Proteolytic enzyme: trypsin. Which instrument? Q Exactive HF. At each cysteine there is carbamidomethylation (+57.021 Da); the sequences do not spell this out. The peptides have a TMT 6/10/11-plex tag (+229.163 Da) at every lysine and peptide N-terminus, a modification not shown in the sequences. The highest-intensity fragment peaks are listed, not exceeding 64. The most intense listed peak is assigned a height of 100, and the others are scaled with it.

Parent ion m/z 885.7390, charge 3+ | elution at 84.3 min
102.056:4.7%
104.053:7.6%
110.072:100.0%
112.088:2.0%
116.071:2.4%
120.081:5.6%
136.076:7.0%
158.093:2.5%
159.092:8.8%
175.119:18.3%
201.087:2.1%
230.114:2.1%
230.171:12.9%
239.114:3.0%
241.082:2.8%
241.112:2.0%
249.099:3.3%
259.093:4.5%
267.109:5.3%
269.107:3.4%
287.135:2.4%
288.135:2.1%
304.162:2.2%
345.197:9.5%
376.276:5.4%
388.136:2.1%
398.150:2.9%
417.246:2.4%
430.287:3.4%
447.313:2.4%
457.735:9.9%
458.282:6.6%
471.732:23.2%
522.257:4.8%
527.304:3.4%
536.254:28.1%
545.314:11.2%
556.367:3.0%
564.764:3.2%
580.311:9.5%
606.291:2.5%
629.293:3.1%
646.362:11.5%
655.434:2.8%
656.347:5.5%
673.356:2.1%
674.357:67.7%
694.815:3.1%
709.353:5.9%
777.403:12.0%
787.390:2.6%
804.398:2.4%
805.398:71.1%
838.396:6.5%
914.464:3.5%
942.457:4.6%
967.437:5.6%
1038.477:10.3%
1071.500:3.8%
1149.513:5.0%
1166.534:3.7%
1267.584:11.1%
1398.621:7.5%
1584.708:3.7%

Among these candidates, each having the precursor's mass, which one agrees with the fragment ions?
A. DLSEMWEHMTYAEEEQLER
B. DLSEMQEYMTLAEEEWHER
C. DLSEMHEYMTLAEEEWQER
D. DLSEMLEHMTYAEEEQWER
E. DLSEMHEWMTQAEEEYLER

E
Matched b and y ions: 13 for A, 7 for B, 12 for C, 7 for D and 23 for E.

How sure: 99%
Fragment matches:
  175.119 y1 +R
  304.162 y2 +E
  417.246 y3 +L
  580.311 y4 +Y
  709.353 y5 +E
  838.396 y6 +E
  967.437 y7 +E
  1038.477 y8 +A
  1166.534 y9 +Q
  1267.584 y10 +T
  1398.621 y11 +M
  1584.708 y12 +W
  345.197 b1 +D
  458.282 b2 +L
  545.314 b3 +S
  674.357 b4 +E
  805.398 b5 +M
  942.457 b6 +H
  471.732 b6++
  1071.500 b7 +E
  536.254 b7++
  629.293 b8++ +W
  694.815 b9++ +M
  158.093 y1-NH3
  287.135 y2-NH3
  1149.513 y9-NH3
  527.304 b3-H2O
  656.347 b4-H2O
  787.390 b5-H2O
  430.287 a2
  646.362 a4
  777.403 a5
  914.464 a6
  201.087 AE internal
  230.114 TQ internal
  239.114 HE-CO internal
  241.082 EE-H2O internal
  241.112 MH-CO internal
  249.099 HE-H2O internal
  259.093 EE internal
  267.109 HE internal
  269.107 MH internal
  388.136 EEE internal
  398.150 EMH internal
  102.056 imm. E
  104.053 imm. M
  110.072 imm. H
  112.088 imm. R-NH3
  136.076 imm. Y
  159.092 imm. W
  230.171 tag ion